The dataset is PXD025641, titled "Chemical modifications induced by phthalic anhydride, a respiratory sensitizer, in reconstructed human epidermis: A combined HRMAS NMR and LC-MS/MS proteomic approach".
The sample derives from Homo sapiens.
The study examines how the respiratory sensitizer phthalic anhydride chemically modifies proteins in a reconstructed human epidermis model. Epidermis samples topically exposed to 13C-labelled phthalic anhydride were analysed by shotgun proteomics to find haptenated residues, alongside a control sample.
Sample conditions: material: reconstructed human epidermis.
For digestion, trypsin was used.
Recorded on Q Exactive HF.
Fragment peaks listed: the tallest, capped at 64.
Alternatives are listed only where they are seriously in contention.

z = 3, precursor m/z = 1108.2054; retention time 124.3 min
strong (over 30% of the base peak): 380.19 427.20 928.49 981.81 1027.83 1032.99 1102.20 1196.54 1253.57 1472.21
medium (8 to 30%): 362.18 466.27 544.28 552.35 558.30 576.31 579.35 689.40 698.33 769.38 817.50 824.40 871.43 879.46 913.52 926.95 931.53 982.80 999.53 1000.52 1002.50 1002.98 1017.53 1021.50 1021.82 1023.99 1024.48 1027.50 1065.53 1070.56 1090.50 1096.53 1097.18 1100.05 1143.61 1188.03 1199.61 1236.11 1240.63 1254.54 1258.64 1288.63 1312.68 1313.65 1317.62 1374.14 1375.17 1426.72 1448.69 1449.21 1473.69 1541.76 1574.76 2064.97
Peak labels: 427.20: y3, 698.33: y5, 769.38: y12^2, 926.95: y15^2, 2064.97: y17, 1032.99: y17^2, 1090.50: y18^2, 1196.54: y20^2, 1253.57: y21^2, 1317.62: y22^2, 1374.14: y23^2, 1472.21: y25^2, 981.81: y25^3, 1027.50: y26^3, 380.19: b3, 576.31: b5, 689.40: b6, 817.50: b7, 931.53: b8, 466.27: b8^2, 1143.61: b10, 1258.64: b11, 1448.69: b25^2, 1574.76: b27^2, 1023.99: y17-H2O^2, 1024.48: y17-NH3^2, 1188.03: y20-NH3^2, 362.18: b3-H2O, 558.30: b5-H2O, 913.52: b8-H2O, 1240.63: b11-H2O, 1102.20: prec-H2O^3, 552.35: int. PVLKN, 1027.83: y26^3 iso1
Proposed peptide: ELHPVLKNPDDPDTVDVIMHMLDRDHDR [90%]
Modifications: none; Elemental formula: C141H224N42O47S2; Calculated monoisotopic mass: 3321.5870 Da; Precursor mass error: +2.2 ppm; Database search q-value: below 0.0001; Organism: Homo sapiens; Observed mass: 3321.594 Da; Order taken from the database: E1-L2, P4-V5, P9-D10, P12-D13, T14-D16, V17-D23, R24-D25, H26-D27